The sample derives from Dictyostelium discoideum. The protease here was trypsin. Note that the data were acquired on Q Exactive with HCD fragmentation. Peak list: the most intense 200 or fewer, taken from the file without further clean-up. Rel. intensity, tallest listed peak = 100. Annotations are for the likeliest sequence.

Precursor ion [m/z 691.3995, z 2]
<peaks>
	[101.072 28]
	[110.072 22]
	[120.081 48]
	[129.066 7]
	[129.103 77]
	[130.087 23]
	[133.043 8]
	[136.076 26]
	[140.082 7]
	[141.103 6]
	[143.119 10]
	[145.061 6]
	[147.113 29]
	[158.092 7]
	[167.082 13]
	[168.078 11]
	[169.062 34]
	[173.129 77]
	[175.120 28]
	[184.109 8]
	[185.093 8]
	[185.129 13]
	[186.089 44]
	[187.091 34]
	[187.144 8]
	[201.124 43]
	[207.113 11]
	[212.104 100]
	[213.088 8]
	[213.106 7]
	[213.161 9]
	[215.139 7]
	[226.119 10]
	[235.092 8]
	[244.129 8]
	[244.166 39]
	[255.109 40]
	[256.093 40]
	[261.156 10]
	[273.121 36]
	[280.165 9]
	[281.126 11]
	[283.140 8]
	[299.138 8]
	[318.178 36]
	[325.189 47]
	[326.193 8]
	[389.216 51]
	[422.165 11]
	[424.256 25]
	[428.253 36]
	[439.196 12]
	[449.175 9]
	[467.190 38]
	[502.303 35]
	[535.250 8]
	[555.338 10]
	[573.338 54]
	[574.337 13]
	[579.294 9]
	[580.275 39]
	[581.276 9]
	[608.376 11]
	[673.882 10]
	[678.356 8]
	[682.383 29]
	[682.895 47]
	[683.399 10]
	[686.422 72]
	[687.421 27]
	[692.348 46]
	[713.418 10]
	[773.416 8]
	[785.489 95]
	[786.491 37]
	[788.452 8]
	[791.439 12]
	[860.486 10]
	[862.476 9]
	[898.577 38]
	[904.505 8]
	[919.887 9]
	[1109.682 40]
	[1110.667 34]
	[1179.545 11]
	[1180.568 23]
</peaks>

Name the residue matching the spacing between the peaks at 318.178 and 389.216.
The two peaks differ by 71.038; this matches alanine (A), residue mass 71.037.

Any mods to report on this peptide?
No, there is none to report.

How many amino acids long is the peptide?
Residues: 14.

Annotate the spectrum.
internal PN = 212.104; y8 = 785.489; y1-H2O = 129.103; y7 = 686.422; y6 = 573.338; y4 = 389.216; internal PNI = 325.189; b2 = 186.089; b3-H2O = 255.109; b3-NH3 = 256.093; y11 = 1109.682; b6-NH3 = 580.275; b5-NH3 = 467.190; y9 = 898.577; y8 iso1 = 786.491; b3 = 273.121; y3 = 318.178; y5 = 502.303; b2-NH3 = 169.062; y1 = 147.113; p-H2O++ = 682.383; a1 = 101.072; y7 iso1 = 687.421; internal PNIV = 424.256; y1-NH3 = 130.087; internal IA = 185.129; internal SP-H2O = 167.082; y6 iso1 = 574.337; b8-H2O = 791.439; b2-H2O = 168.078; internal PNIVIA = 608.376; internal SPN-H2O = 281.126; y11++ = 555.338; y2 = 261.156; b6-H2O = 579.294; b6-NH3 iso1 = 581.276; b9-H2O = 862.476; internal IV = 213.161; internal PNI iso1 = 326.193; internal SPN = 299.138; b7-H2O = 678.356; internal PN-CO = 184.109; y2-NH3 = 244.129; internal SP = 185.093; internal PN iso1 = 213.106; internal AG = 129.066; a2 = 158.092; internal GS = 145.061

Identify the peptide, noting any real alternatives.
QGSPNIVIALAGNK - 99%

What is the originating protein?
Ras-related protein Rab-5A (rab5A, Q86JP3), residues 110 to 123.

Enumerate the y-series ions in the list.
y1, y2, y3, y4, y5, y6, y7, y8, y9 and y11.